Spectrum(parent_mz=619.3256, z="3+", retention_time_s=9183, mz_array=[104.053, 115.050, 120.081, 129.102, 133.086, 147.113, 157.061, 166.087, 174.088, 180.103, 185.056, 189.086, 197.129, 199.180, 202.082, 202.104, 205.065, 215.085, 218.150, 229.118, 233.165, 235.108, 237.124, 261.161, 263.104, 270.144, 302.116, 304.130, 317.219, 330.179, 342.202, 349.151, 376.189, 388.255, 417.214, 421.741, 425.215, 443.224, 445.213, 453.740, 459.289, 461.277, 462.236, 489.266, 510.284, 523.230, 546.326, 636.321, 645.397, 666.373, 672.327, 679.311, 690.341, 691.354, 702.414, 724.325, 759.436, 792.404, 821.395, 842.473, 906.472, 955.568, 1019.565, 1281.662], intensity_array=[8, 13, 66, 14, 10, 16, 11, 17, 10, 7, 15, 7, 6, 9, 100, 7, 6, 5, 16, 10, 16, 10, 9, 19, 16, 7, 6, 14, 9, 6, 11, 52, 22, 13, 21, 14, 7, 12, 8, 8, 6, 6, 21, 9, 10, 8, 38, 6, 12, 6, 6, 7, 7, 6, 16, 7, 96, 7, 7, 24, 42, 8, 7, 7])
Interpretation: SNFLIDFLM(ox)GGVSAAVAK - 99%
Modified residues: oxidation on M9; Monoisotopic mass: 1854.9550 Da; Mass error: -0.0 ppm; Intensity explained: 76%; Bond coverage: 16 of 17; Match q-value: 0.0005; Protein's organism: Saccharomyces cerevisiae; Observed mass: 1854.955 Da; Peptide ends: one end was not made by the enzyme; Residues whose order the peaks leave open: S1-N2
Fragment assignments: [(104.05, "imm. M"), (115.05, "internal-GG"), (120.08, "imm. F"), (129.10, "y1-H2O"), (147.11, "y1"), (174.09, "a2"), (185.06, "b2-NH3"), (202.08, "b2"), (205.07, "internal-M(ox)G"), (218.15, "y2"), (229.12, "internal-ID"), (233.17, "internal-FL-CO"), (235.11, "internal-DF-CO"), (261.16, "internal-FL"), (263.10, "internal-DF"), (317.22, "y3"), (342.20, "internal-LID"), (349.15, "b3"), (376.19, "internal-IDF"), (388.26, "y4"), (421.74, "y10-CH4SO²⁺"), (445.21, "b4-NH3"), (453.74, "y10²⁺"), (459.29, "y5"), (462.24, "b4"), (510.28, "y11²⁺"), (546.33, "y6"), (645.40, "y7"), (690.34, "b6"), (702.41, "y8"), (759.44, "y9"), (842.47, "y10-CH4SO"), (906.47, "y10"), (1019.57, "y11"), (1281.66, "y13")]

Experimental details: Organism of origin: Saccharomyces cerevisiae. Sample conditions: material: mitochondria. Peptides were generated by digestion with trypsin. Note that the instrument was Orbitrap Exploris 480.